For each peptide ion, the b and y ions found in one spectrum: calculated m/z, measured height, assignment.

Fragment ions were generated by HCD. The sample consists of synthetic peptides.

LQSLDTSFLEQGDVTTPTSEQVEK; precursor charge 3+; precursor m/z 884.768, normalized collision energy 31
147.113 15 (y1)
242.150 31 (b2)
316.666 6 (y5 2+)
329.182 13 (b3)
410.706 1 (y7 2+)
442.266 4 (b4)
459.232 29 (y8 2+)
503.282 12 (y4)
509.756 8 (y9 2+)
560.280 7 (y10 2+)
632.325 24 (y5)
658.341 2 (b6)
719.357 4 (y6)
745.373 17 (b7)
820.405 10 (y7)
892.441 25 (b8)
917.457 100 (y8)
1005.525 9 (b9)
1018.505 37 (y9)
1048.505 3 (y19 2+)
1119.553 61 (y10)
1134.568 10 (b10)
1218.621 2 (y11)
1262.626 1 (b11)
1270.106 9 (y23 2+)
1333.648 1 (y12)
1390.670 7 (y13)
1434.675 2 (b13)
1518.728 5 (y14)
1907.923 1 (y17)

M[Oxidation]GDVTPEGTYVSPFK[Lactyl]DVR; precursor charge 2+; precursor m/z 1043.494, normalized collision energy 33
175.119 32 (y1)
205.064 57 (b2)
274.187 82 (y2)
320.091 100 (b3)
389.214 8 (y3)
419.159 24 (b4)
520.207 16 (b5)
736.399 5 (y5)
833.452 37 (y6)
920.484 53 (y7)
1019.552 19 (y8)
1182.615 19 (y9)
1283.663 12 (y10)
1340.684 20 (y11)
1469.727 8 (y12)
1566.780 63 (y13)
1667.828 10 (y14)

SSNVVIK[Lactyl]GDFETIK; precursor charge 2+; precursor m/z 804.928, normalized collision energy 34
147.113 53 (y1)
175.071 8 (b2)
260.197 13 (y2)
289.114 97 (b3)
361.245 31 (y3)
388.183 100 (b4)
429.240 47 (b8 2+)
487.251 32 (b5)
490.287 9 (y4)
561.806 7 (y9 2+)
637.356 33 (y5)
752.383 8 (y6)
809.404 97 (y7)
1009.520 80 (y8)
1122.604 83 (y9)
1221.672 70 (y10)